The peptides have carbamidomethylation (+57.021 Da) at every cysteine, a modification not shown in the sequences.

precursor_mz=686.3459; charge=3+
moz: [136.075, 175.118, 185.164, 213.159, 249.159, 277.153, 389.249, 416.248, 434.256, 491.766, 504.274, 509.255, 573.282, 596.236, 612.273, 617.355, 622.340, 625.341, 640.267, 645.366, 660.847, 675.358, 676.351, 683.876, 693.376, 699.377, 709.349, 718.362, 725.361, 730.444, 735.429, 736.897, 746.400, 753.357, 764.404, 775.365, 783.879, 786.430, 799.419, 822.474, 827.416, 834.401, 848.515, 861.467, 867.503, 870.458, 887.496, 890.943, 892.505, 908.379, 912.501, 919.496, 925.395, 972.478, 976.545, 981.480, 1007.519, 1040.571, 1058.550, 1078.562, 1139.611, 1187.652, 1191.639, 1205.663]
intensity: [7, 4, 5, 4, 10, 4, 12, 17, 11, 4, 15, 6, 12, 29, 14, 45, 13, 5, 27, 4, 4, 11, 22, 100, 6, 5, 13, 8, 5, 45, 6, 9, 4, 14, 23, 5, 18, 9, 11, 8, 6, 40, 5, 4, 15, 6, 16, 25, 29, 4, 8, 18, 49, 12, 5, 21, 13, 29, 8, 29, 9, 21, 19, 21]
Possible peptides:
1. LYLTMDELADKFGNGTLR (confidence 99%)
PTMs: none | Molecular formula: C91H145N23O29S | Precursor error: -6.8 ppm | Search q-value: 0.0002
Peak annotations: 175.118 -> y1; 389.249 -> y3; 764.404 -> y7; 892.505 -> y8; 1007.519 -> y9; 1078.562 -> y10; 1191.639 -> y11; 660.847 -> y12++; 718.362 -> y13++; 783.879 -> y14++; 834.401 -> y15++; 890.943 -> y16++; 972.478 -> y17++; 277.153 -> b2; 746.400 -> y7-H2O; 709.349 -> y13-H2O++; 775.365 -> y14-NH3++; 249.159 -> a2; 136.075 -> Imm-Y

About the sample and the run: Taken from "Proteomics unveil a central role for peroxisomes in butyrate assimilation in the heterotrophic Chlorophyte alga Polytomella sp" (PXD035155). Sample: Polytomella sp. SAG 198.80. Sample conditions: strain: SAG 198.80; material: cells; medium: HAP medium with acetate (1 gC/L); time: exponential growth phase. Digestion protease: trypsin. MS instrument: Q Exactive HF.